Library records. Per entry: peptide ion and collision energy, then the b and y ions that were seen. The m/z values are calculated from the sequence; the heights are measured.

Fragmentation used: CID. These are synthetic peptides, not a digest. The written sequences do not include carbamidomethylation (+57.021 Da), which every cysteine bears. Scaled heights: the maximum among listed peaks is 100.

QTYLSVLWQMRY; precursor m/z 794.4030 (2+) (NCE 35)
230.11: I = 1 (b2)
338.18: I = 8 (y2)
393.18: I = 5 (b3)
469.22: I = 13 (y3)
498.26: I = 1 (y7++)
506.26: I = 5 (b4)
593.29: I = 8 (b5)
597.28: I = 29 (y4)
598.32: I = 15 (y9++)
679.85: I = 9 (y10++)
692.36: I = 15 (b6)
703.87: I = 29 (b11++)
730.37: I = 9 (y11++)
783.36: I = 45 (y5)
805.45: I = 3 (b7)
896.44: I = 100 (y6)
991.52: I = 6 (b8)
995.51: I = 20 (y7)
1082.55: I = 33 (y8)
1119.58: I = 4 (b9)
1195.63: I = 11 (y9)
1250.62: I = 4 (b10)
1358.69: I = 8 (y10)
1459.74: I = 1 (y11)

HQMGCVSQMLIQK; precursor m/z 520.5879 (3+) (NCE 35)
147.11: I = 1 (y1)
199.09: I = 4 (b3++)
251.17: I = 1 (y4++)
266.12: I = 1 (b2)
275.17: I = 18 (y2)
307.61: I = 15 (b5++)
316.69: I = 6 (y5++)
357.15: I = 46 (b6++)
380.72: I = 11 (y6++)
388.26: I = 49 (y3)
397.17: I = 4 (b3)
400.66: I = 58 (b7++)
424.24: I = 56 (y7++)
454.19: I = 7 (b4)
464.69: I = 29 (b8++)
473.77: I = 15 (y8++)
501.34: I = 76 (y4)
530.21: I = 45 (b9++)
553.79: I = 5 (y9++)
582.30: I = 4 (y10++)
586.75: I = 87 (b10++)
614.22: I = 42 (b5)
632.38: I = 57 (y5)
643.30: I = 100 (b11++)
707.33: I = 94 (b12++)
711.85: I = 4 (y12++)
713.29: I = 57 (b6)
760.44: I = 48 (y6)
800.32: I = 12 (b7)
847.47: I = 43 (y7)
928.38: I = 12 (b8)
946.54: I = 2 (y8)
1059.42: I = 3 (b9)
1172.50: I = 2 (b10)
1285.58: I = 1 (b11)

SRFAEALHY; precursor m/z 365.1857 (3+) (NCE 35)
182.08: I = 11 (y1)
196.11: I = 1 (b3++)
231.63: I = 14 (b4++)
244.14: I = 11 (b2)
252.13: I = 41 (y4++)
296.15: I = 92 (b5++)
316.66: I = 4 (y5++)
319.14: I = 11 (y2)
331.67: I = 27 (b6++)
352.17: I = 6 (y6++)
388.21: I = 3 (b7++)
391.21: I = 16 (b3)
425.71: I = 3 (y7++)
432.22: I = 45 (y3)
456.74: I = 16 (b8++)
462.25: I = 39 (b4)
503.26: I = 100 (y4)
591.29: I = 18 (b5)
632.30: I = 14 (y5)
662.33: I = 2 (b6)
703.34: I = 1 (y6)
775.41: I = 1 (b7)

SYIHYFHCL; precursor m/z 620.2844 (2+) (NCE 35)
251.10: I = 25 (b2)
251.13: I = 25 (b4++)
288.63: I = 1 (y4++)
292.13: I = 36 (y2)
364.19: I = 5 (b3)
370.17: I = 1 (y5++)
406.19: I = 1 (b6++)
429.19: I = 29 (y3)
438.69: I = 64 (y6++)
474.72: I = 14 (b7++)
495.24: I = 63 (y7++)
501.25: I = 32 (b4)
554.74: I = 100 (b8++)
576.26: I = 45 (y4)
664.31: I = 27 (b5)
739.32: I = 65 (y5)
811.38: I = 23 (b6)
876.38: I = 70 (y6)
948.44: I = 57 (b7)
989.47: I = 17 (y7)
1108.47: I = 1 (b8)

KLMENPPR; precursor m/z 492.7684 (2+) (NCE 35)
175.12: I = 4 (y1)
242.14: I = 6 (y4++)
242.19: I = 6 (b2)
272.17: I = 4 (y2)
357.19: I = 1 (b6++)
369.22: I = 35 (y3)
372.18: I = 2 (y6++)
373.23: I = 5 (b3)
405.71: I = 1 (b7++)
428.72: I = 3 (y7++)
483.27: I = 73 (y4)
502.27: I = 7 (b4)
612.31: I = 29 (y5)
616.31: I = 5 (b5)
713.37: I = 2 (b6)
743.35: I = 100 (y6)
810.42: I = 1 (b7)
856.43: I = 71 (y7)

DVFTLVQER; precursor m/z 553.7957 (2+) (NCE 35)
175.12: I = 3 (y1)
215.10: I = 16 (b2)
266.15: I = 1 (y4++)
304.16: I = 14 (y2)
322.69: I = 1 (y5++)
362.17: I = 14 (b3)
373.21: I = 1 (y6++)
432.22: I = 41 (y3)
446.75: I = 89 (y7++)
463.22: I = 22 (b4)
496.28: I = 2 (y8++)
531.29: I = 100 (y4)
576.30: I = 31 (b5)
644.37: I = 33 (y5)
675.37: I = 33 (b6)
745.42: I = 42 (y6)
803.43: I = 8 (b7)
892.49: I = 50 (y7)
932.47: I = 6 (b8)
991.56: I = 1 (y8)

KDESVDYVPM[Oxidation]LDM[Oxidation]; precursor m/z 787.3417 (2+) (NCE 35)
244.13: I = 1 (b2)
281.08: I = 1 (y2)
373.17: I = 1 (b3)
394.16: I = 2 (y3)
419.18: I = 1 (b7++)
460.20: I = 1 (b4)
468.72: I = 1 (b8++)
517.25: I = 1 (b9++)
541.20: I = 2 (y4)
559.27: I = 6 (b5)
638.25: I = 99 (y5)
647.31: I = 1 (b11++)
674.30: I = 5 (b6)
704.82: I = 6 (b12++)
737.32: I = 17 (y6)
837.36: I = 15 (b7)
900.38: I = 3 (y7)
936.43: I = 100 (b8)
1015.41: I = 6 (y8)
1033.48: I = 1 (b9)
1114.48: I = 1 (y9)
1180.52: I = 2 (b10)
1201.51: I = 1 (y10)
1293.60: I = 4 (b11)
1330.55: I = 1 (y11)
1408.63: I = 3 (b12)
1445.58: I = 1 (y12)

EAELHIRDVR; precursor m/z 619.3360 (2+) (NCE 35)
175.12: I = 1 (y1)
201.09: I = 1 (b2)
274.19: I = 63 (y2)
330.13: I = 1 (b3)
347.18: I = 1 (b6++)
389.21: I = 2 (y3)
398.23: I = 1 (y6++)
454.77: I = 5 (y7++)
482.75: I = 1 (b8++)
519.30: I = 2 (y8++)
532.28: I = 1 (b9++)
545.32: I = 2 (y4)
554.81: I = 7 (y9++)
580.27: I = 3 (b5)
658.40: I = 1 (y5)
693.36: I = 1 (b6)
795.46: I = 2 (y6)
849.46: I = 2 (b7)
908.54: I = 1 (y7)
964.48: I = 100 (b8)
1037.59: I = 1 (y8)
1063.55: I = 3 (b9)
1108.62: I = 1 (y9)

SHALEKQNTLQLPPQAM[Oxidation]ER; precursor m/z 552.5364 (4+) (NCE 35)
175.12: I = 1 (y1)
205.11: I = 1 (b4++)
225.10: I = 1 (b2)
226.10: I = 1 (y3++)
261.62: I = 1 (y4++)
265.48: I = 1 (b7+++)
269.63: I = 1 (b5++)
296.14: I = 1 (b3)
303.49: I = 1 (b8+++)
304.16: I = 2 (y2)
337.17: I = 1 (b9+++)
374.18: I = 4 (y6++)
409.22: I = 2 (b4)
417.55: I = 3 (b11+++)
422.70: I = 69 (y7++)
451.20: I = 2 (y3)
455.25: I = 8 (b12+++)
479.24: I = 5 (y8++)
487.60: I = 17 (b13+++)
505.26: I = 9 (b9++)
519.95: I = 5 (b14+++)
522.23: I = 13 (y4)
538.26: I = 12 (b5)
543.27: I = 25 (y9++)
557.29: I = 1 (y14+++)
561.80: I = 3 (b10++)
562.64: I = 2 (b15+++)
586.32: I = 8 (b16+++)
600.31: I = 3 (y15+++)
625.83: I = 27 (b11++)
635.33: I = 3 (b17+++)
638.00: I = 3 (y16+++)
650.29: I = 9 (y5)
650.34: I = 9 (y11++)
661.68: I = 2 (y17+++)
666.36: I = 1 (b6)
678.34: I = 5 (b18+++)
682.37: I = 100 (b12++)
707.36: I = 3 (y12++)
707.37: I = 3 (y18+++)
730.90: I = 8 (b13++)
747.35: I = 24 (y6)
771.39: I = 2 (y13++)
779.42: I = 2 (b14++)
794.42: I = 1 (b7)
835.44: I = 1 (y14++)
843.45: I = 2 (b15++)
844.40: I = 7 (y7)
908.46: I = 1 (b8)
952.49: I = 1 (b17++)
956.50: I = 1 (y16++)
957.48: I = 1 (y8)
992.02: I = 1 (y17++)
1085.54: I = 1 (y9)
1250.65: I = 1 (b11)
1363.73: I = 1 (b12)